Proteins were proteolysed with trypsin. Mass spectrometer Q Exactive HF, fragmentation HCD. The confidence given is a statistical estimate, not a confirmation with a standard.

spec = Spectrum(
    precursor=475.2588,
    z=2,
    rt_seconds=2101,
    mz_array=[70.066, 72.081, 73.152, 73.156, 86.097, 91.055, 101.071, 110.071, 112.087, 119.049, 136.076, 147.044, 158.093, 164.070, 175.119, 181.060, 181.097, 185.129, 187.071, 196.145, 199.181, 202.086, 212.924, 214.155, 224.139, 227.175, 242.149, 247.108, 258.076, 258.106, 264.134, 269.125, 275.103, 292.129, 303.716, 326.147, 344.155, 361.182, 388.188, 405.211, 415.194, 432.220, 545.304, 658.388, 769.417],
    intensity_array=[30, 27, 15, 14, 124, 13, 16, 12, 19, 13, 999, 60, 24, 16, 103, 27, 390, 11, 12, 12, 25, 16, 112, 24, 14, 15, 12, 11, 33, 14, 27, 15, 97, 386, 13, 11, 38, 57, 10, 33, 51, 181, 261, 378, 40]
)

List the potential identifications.
YQIIAGER (confidence 99%)

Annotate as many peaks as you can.
- immonium Y, 136.076
- b2, 292.129
- y6, 658.388
- y5, 545.304
- y4, 432.220
- immonium L/I, 86.097
- y1, 175.119
- b2-NH3, 275.103
- y3, 361.182
- y4-NH3, 415.194
- y7-NH3, 769.417
- y3-NH3, 344.155
- b3, 405.211
- a2, 264.134
- internal-II-CO, 199.181
- internal-QI-CO, 214.155
- y1-NH3, 158.093
- immonium R-NH3, 112.087
- immonium Q, 101.071
- internal-II, 227.175
- internal-AGE, 258.106
- internal-GE, 187.071
- internal-QI, 242.149
- internal-IA, 185.129
- b3-NH3, 388.188